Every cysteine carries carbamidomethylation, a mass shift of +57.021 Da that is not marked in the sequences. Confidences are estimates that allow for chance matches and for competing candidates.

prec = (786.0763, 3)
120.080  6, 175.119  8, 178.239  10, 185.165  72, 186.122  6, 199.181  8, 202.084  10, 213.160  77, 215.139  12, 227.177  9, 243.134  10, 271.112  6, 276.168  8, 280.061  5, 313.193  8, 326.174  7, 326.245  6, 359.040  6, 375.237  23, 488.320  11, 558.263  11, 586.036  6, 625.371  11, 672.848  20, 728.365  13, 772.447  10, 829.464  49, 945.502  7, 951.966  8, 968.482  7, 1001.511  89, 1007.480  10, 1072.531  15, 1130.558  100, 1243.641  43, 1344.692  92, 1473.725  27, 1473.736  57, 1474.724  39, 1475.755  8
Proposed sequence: VLIESNNIETLEGDGFHIVTR (prob. 99%)
Molecular formula: C103H166N28O35
Calculated mass: 2355.2070 Da
Error: +0.0 ppm
Explained intensity: 84%
Backbone bonds with an ion: 14 of 20
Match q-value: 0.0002
From protein: Uncharacterized protein LOC113504187 (LOC113504187, A0A7E5WP70)
Taxon: Trichoplusia ni
Observed mass: 2355.207 Da
Stretches of unproven order: V1-L2, E4-I8, G13-D14
Peak annotations:
1130.558  y10
1344.692  y12
1001.511  y9
213.160  b2
185.165  a2
1473.736  y13
829.464  y7
1243.641  y11
375.237  y3
672.848  y12^2
1072.531  y19^2
728.365  y13-18^2
215.139  internal TL
488.320  y4
625.371  y5
1007.480  y18-17^2
243.134  internal IE
202.084  internal SN
772.447  y6
227.177  internal LI
175.119  y1
313.193  y5^2
199.181  internal LI-28
276.168  y2
326.245  b3
120.080  F immonium

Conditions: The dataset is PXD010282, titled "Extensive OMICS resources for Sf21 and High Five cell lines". The study covers Spodoptera frugiperda and Trichoplusia ni. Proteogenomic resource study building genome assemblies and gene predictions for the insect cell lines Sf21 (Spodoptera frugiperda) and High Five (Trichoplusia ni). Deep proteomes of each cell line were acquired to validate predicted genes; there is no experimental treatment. Experimental condition: strain: High Five; material: cells; extract: tryptic peptides, high pH reversed-phase prefractionated; method: MaxQuant Andromeda peak list, HCD FTMS. Proteolysis: trypsin. Where isotope peaks gave a fragment's charge, it was converted to its singly charged m/z.